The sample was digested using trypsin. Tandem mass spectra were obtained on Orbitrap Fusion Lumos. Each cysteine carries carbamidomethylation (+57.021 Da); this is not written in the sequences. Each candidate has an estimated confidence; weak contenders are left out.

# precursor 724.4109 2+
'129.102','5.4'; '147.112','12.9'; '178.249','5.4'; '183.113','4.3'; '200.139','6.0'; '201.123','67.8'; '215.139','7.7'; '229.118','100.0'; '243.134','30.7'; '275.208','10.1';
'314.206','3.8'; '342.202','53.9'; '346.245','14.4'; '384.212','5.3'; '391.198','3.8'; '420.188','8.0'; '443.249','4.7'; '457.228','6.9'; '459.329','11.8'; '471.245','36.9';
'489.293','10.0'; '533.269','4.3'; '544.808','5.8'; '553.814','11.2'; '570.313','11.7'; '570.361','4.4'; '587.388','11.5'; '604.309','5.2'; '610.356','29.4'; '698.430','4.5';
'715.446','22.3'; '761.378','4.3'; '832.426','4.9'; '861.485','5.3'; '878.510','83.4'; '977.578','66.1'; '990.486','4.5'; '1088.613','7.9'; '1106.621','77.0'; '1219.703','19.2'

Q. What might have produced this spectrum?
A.
1. DLLEVYQQIAKK | very strong, 99%

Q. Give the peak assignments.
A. 147.11 is y(1); 275.21 is y(2); 346.25 is y(3); 459.33 is y(4); 587.39 is y(5); 715.45 is y(6); 878.51 is y(7); 977.58 is y(8); 489.29 is y(8)^2+; 1106.62 is y(9); 553.81 is y(9)^2+; 1219.70 is y(10); 610.36 is y(10)^2+; 229.12 is b(2); 342.20 is b(3); 471.25 is b(4); 570.31 is b(5); 129.10 is y(1)-H2O; 570.36 is y(5)-NH3; 861.49 is y(7)-NH3; 1088.61 is y(9)-H2O; 544.81 is y(9)-H2O^2+; 201.12 is a(2); 314.21 is a(3); 443.25 is a(4); 200.14 is int(AK); 215.14 is int(LE-CO); 243.13 is int(LE); 391.20 is int(VYQ); 420.19 is int(YQQ); 533.27 is int(YQQI)

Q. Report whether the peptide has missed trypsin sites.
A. No cut occurred after K11, so the count is 1.